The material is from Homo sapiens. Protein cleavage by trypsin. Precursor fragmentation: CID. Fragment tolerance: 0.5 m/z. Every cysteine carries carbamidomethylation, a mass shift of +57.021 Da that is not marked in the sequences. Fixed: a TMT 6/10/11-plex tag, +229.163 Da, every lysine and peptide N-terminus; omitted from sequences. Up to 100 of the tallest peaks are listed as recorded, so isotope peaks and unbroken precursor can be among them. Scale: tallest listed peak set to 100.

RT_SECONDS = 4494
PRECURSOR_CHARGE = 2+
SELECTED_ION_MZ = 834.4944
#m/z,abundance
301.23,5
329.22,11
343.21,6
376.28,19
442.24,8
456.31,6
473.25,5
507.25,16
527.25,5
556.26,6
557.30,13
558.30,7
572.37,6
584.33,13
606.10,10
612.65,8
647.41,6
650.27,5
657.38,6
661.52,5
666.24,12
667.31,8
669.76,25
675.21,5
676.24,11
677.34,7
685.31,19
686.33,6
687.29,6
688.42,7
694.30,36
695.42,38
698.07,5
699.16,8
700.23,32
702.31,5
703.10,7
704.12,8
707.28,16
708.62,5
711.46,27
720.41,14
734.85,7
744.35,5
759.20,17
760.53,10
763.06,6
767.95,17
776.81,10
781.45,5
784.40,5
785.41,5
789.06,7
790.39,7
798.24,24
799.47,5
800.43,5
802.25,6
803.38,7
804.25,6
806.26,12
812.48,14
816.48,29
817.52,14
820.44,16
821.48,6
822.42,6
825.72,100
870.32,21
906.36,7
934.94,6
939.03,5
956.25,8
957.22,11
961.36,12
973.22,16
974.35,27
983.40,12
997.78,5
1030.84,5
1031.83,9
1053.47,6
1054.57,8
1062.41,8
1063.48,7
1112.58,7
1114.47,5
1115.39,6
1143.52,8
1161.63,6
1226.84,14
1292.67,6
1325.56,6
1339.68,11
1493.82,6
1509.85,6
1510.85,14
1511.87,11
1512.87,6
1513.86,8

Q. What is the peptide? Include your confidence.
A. VLNELYTVMK (confidence 0.99)

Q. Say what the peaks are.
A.
| m/z | ion |
|---|---|
| 301.23 | a1 |
| 329.22 | b1 |
| 376.28 | y1 |
| 442.24 | b2 |
| 507.25 | y2 |
| 556.26 | b3 |
| 606.10 | y3 |
| 657.38 | a4 |
| 685.31 | b4 |
| 686.33 | b4 isotope |
| 707.28 | y4 |
| 781.45 | b5-17 |
| 798.24 | b5 |
| 825.72 | precursor-18^2 |
| 870.32 | y5 |
| 961.36 | b6 |
| 983.40 | y6 |
| 1062.41 | b7 |
| 1063.48 | b7 isotope |
| 1112.58 | y7 |
| 1143.52 | b8-18 |
| 1161.63 | b8 |
| 1292.67 | b9 |
| 1339.68 | y9 |

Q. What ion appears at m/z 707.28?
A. The signal at m/z 707.28 is annotated y4: the last 4 residues (TVMK), charge 1+.

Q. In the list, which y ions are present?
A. y1, y2, y3, y4, y5, y6, y7 and y9.

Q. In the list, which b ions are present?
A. b1, b2, b3, b4, b5, b6, b7, b8 and b9.

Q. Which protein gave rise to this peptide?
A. SLIT-ROBO Rho GTPase-activating protein 1 (SRGAP1, Q7Z6B7), residues 157 to 166.